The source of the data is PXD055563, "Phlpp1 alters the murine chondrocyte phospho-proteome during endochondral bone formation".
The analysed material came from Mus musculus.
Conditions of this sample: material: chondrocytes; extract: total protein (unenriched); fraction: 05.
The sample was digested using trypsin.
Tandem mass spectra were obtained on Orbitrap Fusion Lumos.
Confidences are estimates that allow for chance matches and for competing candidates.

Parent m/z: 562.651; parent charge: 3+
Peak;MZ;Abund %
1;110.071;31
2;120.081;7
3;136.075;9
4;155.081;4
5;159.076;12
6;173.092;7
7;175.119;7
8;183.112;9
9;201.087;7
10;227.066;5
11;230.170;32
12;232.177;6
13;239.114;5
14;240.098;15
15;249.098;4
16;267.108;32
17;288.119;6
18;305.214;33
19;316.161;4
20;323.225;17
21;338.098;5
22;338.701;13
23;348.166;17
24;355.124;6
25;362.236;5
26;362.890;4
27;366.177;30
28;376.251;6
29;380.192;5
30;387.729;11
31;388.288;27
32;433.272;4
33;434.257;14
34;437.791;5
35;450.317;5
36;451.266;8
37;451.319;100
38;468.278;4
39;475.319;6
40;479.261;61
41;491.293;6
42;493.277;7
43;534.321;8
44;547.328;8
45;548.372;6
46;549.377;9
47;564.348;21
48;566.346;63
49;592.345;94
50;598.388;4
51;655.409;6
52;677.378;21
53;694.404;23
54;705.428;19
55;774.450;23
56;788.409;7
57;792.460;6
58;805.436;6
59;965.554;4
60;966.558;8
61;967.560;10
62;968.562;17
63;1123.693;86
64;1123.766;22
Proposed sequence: HEVLLISAEQDK[TMTpro]
Confidence in the match: 0.99
PTMs: a TMTpro tag on K12
Matched intensity: 61%
Bonds covered: 9 of 11
Source protein: Vigilin (Hdlbp, Q8VDJ3)
Residues: 210-221
Organism: Mus musculus
Annotation:
110.071 H immonium
159.076 internal SA
173.092 internal AE-28
201.087 internal AE
239.114 a2
249.098 b2-18
267.108 b2
288.119 internal SAE
305.214 whole tag
338.701 y3-18^2
348.166 b3-18
366.177 b3
387.729 b7-18^2
451.266 a4
451.319 y1
479.261 b4
564.348 a5
566.346 y2
592.345 b5
677.378 y3-17
694.404 y3
705.428 b6
774.450 b7-18
792.460 b7
805.436 y4-18